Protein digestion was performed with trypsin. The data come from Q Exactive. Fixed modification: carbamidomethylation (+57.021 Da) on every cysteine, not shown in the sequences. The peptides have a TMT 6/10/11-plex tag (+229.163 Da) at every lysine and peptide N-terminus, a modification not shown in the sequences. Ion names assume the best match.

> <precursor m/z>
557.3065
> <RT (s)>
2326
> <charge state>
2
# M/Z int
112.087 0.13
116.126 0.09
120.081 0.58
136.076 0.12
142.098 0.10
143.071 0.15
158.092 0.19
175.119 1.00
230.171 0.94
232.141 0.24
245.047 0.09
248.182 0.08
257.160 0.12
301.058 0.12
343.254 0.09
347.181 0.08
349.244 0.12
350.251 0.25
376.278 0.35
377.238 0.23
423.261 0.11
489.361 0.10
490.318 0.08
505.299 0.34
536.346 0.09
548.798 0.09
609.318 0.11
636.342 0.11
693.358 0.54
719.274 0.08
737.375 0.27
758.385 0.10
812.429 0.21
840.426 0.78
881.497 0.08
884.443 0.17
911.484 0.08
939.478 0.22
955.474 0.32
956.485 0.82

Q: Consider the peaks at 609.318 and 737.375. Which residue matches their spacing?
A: Spacing 128.057 -> glutamine (Q), residue mass 128.059.

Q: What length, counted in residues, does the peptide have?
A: Number of residues: 7.

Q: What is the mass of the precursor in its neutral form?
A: 1112.598 Da, where the mass equals 2 times (m/z − 1.00728).

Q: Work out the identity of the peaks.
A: {"112.087": "imm(R-NH3)", "120.081": "imm(F)", "158.092": "y1-NH3", "175.119": "y1", "230.171": "whole tag", "257.160": "y2-NH3", "349.244": "a1", "377.238": "b1", "505.299": "b2", "548.798": "parent-NH3(2+)", "609.318": "y5", "636.342": "b3", "693.358": "b4", "737.375": "y6", "812.429": "a5", "840.426": "b5"}

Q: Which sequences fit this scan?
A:
#1 FQMGFVR, probability 99%

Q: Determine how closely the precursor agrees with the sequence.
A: The calculated m/z equals 557.3075; accordingly, the error equals -1.7 ppm.

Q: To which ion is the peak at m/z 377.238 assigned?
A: m/z 377.238 is identified as b1, representing the first residue (F), charge 1+.